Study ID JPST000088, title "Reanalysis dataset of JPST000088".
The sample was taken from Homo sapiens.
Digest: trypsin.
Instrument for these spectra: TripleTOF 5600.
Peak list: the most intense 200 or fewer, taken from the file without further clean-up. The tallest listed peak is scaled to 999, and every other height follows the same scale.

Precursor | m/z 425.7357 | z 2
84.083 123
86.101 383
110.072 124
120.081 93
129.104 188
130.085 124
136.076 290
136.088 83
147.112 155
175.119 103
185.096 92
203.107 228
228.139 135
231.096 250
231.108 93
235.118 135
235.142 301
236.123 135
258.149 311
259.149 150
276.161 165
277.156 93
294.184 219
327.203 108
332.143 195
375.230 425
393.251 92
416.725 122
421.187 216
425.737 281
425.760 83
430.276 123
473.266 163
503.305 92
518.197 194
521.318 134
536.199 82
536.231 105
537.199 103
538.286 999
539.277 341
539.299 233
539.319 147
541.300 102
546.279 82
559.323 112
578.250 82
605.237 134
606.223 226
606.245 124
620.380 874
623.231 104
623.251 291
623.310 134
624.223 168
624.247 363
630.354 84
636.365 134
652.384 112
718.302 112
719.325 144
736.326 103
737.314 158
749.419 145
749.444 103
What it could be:
#1 TEVQVFK - 0.99
Theoretical neutral mass: 849.4596 Da | Mass error: -3.3 ppm | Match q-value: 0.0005 | Source protein: Exocyst complex component 2 (EXOC2, Q96KP1) | Residues: 316-322 | Precursor neutral mass: 849.457 Da | Order not shown by the fragments: none
Fragment matches:
immonium F: 120.08
y1-18: 129.10
y1-17: 130.09
y1: 147.11
a2: 203.11
b2: 231.10
y2-17: 277.16
y2: 294.18
internal-VQV: 327.20
y3: 393.25
prec-18(2+): 416.73
prec(2+): 425.74
y4: 521.32
b5-18: 539.28
y5: 620.38
y6: 749.42